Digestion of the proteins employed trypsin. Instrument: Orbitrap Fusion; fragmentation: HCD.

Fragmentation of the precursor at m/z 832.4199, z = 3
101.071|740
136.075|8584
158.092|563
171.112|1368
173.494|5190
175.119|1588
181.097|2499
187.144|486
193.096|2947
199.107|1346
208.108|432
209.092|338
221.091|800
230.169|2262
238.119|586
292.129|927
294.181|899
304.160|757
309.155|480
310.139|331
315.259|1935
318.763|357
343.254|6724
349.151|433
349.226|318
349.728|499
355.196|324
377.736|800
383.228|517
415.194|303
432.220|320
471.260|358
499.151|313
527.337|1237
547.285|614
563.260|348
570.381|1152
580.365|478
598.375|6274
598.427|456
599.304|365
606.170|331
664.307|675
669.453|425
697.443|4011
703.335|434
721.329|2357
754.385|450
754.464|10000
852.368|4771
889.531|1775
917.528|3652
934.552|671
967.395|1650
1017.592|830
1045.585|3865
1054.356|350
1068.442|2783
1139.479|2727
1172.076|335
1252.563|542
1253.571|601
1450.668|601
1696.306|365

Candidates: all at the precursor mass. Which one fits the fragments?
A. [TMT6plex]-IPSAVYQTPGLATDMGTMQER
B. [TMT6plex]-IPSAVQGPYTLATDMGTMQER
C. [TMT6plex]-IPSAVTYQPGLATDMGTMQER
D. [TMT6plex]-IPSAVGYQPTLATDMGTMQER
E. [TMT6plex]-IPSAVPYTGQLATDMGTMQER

Which one? D, [TMT6plex]-IPSAVGYQPTLATDMGTMQER.

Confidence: 99%
Marked peaks:
175.119: y1 +R
304.160: y2 +E
432.220: y3 +Q
563.260: y4 +M
664.307: y5 +T
721.329: y6 +G
852.368: y7 +M
967.395: y8 +D
1068.442: y9 +T
1139.479: y10 +A
1252.563: y11 +L
1450.668: y13 +PT
343.254: b1 +[TMT6plex]-I
527.337: b3 +PS
598.375: b4 +A
697.443: b5 +V
754.464: b6 +G
917.528: b7 +Y
1045.585: b8 +Q
158.092: y1-NH3
415.194: y3-NH3
580.365: b4-H2O
315.259: a1
570.381: a4
669.453: a5
889.531: a7
1017.592: a8
171.112: AV internal
181.097: PT-H2O internal
193.096: GY-CO internal
199.107: PT internal
221.091: GY internal
292.129: YQ internal
349.151: GYQ internal
355.196: PSAV internal
383.228: PTLA internal
599.304: PTLATD internal
101.071: imm Q
136.075: imm Y
230.169: intact tag
1253.571: y11 M+1